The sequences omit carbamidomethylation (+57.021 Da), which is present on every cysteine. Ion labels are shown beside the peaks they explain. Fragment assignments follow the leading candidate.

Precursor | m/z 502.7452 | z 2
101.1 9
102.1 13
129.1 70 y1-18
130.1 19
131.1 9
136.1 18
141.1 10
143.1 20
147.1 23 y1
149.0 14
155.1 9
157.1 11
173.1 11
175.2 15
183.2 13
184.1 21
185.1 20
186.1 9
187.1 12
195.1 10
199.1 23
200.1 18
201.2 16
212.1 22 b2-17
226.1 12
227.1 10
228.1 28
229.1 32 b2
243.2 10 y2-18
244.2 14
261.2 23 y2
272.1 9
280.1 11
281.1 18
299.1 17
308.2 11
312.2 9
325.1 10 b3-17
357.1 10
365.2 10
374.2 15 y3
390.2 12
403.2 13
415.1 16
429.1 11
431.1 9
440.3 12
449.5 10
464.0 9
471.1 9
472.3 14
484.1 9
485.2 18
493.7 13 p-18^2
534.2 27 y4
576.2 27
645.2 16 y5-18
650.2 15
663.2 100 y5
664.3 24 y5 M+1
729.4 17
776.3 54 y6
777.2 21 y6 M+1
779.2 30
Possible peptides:
#1 NNIECLNK: 0.99
PTMs: only the fixed ones | Elemental formula: C40H69N13O15S | Theoretical neutral mass: 1003.4757 Da | Precursor mass error: +0.2 ppm | Intensity explained: 40%

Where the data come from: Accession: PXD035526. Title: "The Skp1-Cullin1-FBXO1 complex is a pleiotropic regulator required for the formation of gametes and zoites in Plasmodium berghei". Taxon: Plasmodium berghei anka. The study examines the role of the SKP1/Cullin1/FBXO1 E3 ubiquitin ligase complex across Plasmodium berghei development. These runs are anti-HA co-immunoprecipitations of HA-tagged complex components (for example RBX1, SKP1, FBXO1, FBXL2, CDPK1) from purified gametocytes or ookinetes, compared with untagged wild-type controls, to identify interacting proteins. Experimental condition: strain: ANKA; extract: anti-HA co-immunoprecipitation. Fragment masses are of low resolution, good to about 0.5 m/z.